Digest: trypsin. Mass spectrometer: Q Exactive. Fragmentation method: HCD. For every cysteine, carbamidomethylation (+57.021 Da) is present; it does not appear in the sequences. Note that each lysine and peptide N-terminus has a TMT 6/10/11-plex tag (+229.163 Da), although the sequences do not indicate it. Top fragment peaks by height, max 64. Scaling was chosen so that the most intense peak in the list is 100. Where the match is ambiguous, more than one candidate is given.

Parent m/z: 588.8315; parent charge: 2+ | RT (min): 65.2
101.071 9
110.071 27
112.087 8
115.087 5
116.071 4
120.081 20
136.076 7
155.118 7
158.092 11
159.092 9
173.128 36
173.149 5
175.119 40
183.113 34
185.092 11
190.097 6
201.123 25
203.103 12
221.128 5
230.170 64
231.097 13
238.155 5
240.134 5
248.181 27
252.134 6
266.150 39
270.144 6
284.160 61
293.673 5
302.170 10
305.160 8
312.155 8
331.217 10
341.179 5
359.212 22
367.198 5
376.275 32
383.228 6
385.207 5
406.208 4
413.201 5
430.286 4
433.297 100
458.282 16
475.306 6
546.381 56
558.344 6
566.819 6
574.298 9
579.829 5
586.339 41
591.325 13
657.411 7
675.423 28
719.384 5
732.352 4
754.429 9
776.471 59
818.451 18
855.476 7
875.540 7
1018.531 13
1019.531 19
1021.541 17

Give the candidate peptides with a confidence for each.
1) EVQPATFR, 0.99

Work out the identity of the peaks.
{"230.170": "cleaved tag", "586.339": "b3", "175.119": "y1", "359.212": "b1", "120.081": "imm F", "818.451": "y7", "458.282": "b2", "591.325": "y5", "158.092": "y1-NH3", "331.217": "a1", "754.429": "b5", "574.298": "y5-NH3", "101.071": "imm Q", "305.160": "y2-NH3", "112.087": "imm R-NH3", "855.476": "b6", "270.144": "internal PAT", "558.344": "a3", "252.134": "internal PAT-H2O", "719.384": "y6", "579.829": "parent-H2O^2+", "430.286": "a2", "406.208": "y3-NH3"}

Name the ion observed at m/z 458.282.
What appears at m/z 458.282 is b2, namely the first 2 residues (EV), charge 1+.

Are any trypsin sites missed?
It has none.

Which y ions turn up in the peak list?
y1, y5, y6 and y7.

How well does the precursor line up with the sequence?
The calculated m/z is 588.8324, so the error is -1.5 ppm.